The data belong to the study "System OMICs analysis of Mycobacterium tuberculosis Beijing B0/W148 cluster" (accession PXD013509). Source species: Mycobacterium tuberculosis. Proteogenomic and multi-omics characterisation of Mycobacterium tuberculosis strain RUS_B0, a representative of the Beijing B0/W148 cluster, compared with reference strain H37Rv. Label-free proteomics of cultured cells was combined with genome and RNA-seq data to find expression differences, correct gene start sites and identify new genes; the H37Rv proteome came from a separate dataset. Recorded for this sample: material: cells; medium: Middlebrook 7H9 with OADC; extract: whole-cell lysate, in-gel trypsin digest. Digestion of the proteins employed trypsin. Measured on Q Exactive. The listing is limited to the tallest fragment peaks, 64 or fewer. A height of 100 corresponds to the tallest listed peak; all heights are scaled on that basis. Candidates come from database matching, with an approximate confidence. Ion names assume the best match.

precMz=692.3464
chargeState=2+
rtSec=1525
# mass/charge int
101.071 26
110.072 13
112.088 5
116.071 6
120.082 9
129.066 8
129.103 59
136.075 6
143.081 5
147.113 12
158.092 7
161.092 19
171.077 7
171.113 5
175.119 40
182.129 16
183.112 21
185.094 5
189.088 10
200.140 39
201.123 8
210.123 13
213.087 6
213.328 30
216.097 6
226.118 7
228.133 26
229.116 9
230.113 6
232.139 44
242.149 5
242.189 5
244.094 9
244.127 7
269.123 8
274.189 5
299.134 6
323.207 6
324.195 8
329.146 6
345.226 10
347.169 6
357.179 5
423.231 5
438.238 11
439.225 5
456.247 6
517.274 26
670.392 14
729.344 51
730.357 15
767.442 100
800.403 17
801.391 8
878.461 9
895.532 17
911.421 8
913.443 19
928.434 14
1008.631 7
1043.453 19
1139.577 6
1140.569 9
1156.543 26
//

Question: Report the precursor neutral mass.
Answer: 1382.678 Da, obtained as 2 × (m/z − 1.00728).

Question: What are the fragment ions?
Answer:
a1: 101.071
imm. R-NH3: 112.088
y1-NH3: 158.092
y1: 175.119
a2: 200.140
b2-H2O: 210.123
b2: 228.133
y2: 232.139
b3-H2O: 323.207
b3-NH3: 324.195
y3: 347.169
b4-H2O: 438.238
b4-NH3: 439.225
b4: 456.247
y5: 517.274
y7: 729.344
y8: 800.403
y9-NH3: 911.421
y9: 928.434
y11: 1156.543

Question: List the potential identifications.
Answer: {"QVLDQAPDAVDGR": "99%"}

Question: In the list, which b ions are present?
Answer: b2 and b4.

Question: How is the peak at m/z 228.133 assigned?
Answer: m/z 228.133: b2, the first 2 residues (QV), charge 1+.

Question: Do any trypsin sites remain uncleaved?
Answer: Missed cleavages: none.